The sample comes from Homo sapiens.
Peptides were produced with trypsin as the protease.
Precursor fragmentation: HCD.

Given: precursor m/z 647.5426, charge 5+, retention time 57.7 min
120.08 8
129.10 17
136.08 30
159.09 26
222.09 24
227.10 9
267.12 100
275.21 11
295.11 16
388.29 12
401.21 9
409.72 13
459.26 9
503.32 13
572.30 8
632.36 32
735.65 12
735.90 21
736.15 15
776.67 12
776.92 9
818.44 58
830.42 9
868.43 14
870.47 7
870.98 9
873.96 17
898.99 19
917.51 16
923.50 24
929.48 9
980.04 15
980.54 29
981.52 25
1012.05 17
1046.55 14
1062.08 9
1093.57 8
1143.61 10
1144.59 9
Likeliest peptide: MYGFVNHALELLVIRNYGPEVWEDIKK - 0.90
Mods: none
Molecular formula: C151H229N37O40S
Calculated mass: 3232.6743 Da
Error: +0.7 ppm
Bond coverage: 12 of 26
Protein: Guanylate cyclase soluble subunit beta-1 (GUCY1B1, Q02153)
Measured neutral mass: 3232.677 Da
Residues the ladder does not order: M1-Y2, G3-L11, I14-G18
Peak assignments:
| m/z | ion |
|---|---|
| 120.08 | immonium F |
| 129.10 | y1-H2O |
| 136.08 | immonium Y |
| 159.09 | immonium W |
| 227.10 | internal PE |
| 267.12 | a2 |
| 275.21 | y2 |
| 295.11 | b2 |
| 388.29 | y3 |
| 401.21 | y6-NH3^2+ |
| 409.72 | y6^2+ |
| 459.26 | y7^2+ |
| 503.32 | y4 |
| 572.30 | y9^2+ |
| 632.36 | y5 |
| 818.44 | y6 |
| 870.47 | b15-NH3^2+ |
| 870.98 | b15-NH3^2+ iso1 |
| 873.96 | y14^2+ |
| 917.51 | y7 |
| 923.50 | y15^2+ |
| 980.04 | y16^2+ |
| 980.54 | y25^3+ |
| 1046.55 | y8 |
| 1143.61 | y9 |